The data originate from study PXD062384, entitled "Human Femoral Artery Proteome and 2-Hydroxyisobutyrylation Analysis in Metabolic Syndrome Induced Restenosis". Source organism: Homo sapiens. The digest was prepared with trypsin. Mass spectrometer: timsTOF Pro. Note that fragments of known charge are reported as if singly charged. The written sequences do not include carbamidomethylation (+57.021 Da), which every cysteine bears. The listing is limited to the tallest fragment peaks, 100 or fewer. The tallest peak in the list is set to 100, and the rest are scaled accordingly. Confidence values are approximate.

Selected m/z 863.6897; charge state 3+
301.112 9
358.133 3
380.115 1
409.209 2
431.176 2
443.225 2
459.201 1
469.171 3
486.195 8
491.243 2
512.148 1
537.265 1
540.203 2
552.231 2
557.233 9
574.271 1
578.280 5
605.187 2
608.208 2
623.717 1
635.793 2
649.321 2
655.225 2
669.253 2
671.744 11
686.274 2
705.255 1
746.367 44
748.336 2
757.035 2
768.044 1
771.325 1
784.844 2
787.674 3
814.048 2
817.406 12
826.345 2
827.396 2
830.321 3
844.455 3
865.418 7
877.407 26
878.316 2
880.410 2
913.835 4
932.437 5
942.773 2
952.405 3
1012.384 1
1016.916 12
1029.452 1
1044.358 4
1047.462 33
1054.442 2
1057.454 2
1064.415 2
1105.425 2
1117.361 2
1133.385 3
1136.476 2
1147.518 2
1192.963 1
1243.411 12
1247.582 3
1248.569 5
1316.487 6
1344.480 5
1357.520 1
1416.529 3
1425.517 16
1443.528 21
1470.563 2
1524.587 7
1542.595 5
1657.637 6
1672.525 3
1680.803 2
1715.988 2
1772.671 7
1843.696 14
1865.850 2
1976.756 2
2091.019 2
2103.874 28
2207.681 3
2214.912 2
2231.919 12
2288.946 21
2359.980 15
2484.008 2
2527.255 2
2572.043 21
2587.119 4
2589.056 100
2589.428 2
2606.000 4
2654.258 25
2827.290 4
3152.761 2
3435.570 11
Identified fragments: -
Call: no peptide assigned
Precursor neutral mass: 2588.047 Da